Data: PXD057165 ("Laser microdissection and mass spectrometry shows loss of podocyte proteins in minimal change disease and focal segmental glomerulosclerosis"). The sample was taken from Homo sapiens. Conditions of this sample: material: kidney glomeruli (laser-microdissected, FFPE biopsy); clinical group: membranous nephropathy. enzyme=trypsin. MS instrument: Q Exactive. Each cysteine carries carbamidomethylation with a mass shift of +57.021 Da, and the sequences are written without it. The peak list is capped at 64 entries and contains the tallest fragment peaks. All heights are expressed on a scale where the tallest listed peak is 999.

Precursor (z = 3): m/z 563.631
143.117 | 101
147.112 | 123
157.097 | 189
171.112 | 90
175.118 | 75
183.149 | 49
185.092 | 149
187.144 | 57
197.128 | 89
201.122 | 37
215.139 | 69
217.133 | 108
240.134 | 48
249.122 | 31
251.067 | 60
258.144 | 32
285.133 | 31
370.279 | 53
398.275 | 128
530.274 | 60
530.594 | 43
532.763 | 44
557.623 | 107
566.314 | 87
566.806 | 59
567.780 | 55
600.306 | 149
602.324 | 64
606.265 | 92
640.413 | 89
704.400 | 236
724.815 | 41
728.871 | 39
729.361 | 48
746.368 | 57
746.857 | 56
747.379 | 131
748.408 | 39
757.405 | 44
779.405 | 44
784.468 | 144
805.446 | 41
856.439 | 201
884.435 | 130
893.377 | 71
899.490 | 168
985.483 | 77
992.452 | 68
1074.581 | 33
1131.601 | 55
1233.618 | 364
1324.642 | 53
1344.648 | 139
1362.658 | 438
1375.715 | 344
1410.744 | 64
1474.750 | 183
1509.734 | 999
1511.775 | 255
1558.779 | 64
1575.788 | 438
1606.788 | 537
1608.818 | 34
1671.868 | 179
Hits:
- ITGGRDFHTPIM(ox)VTK	0.99
Modified residues: oxidation on M12; Matched intensity: 29%; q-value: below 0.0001; Protein match: PDZ and LIM domain protein 2 (PDLIM2, Q96JY6); Location: 17-31
Marked peaks: y14 (1575.788) | y6 (704.400) | a8 (856.439) | y13 (1474.750) | b6 (600.306) | b7 (747.379) | b8 (884.435) | y1 (147.112) | precursor-H2O+++ (557.623) | b2-H2O (197.128) | b9 (985.483) | b2 (215.139) | y13-CH4SO (1410.744) | y14-NH3 (1558.779) | a2 (187.144) | b12-H2O (1324.642) | b7-H2O (729.361) | b10-H2O++ (532.763) | y7 (805.446) | y13-H2O++ (728.871)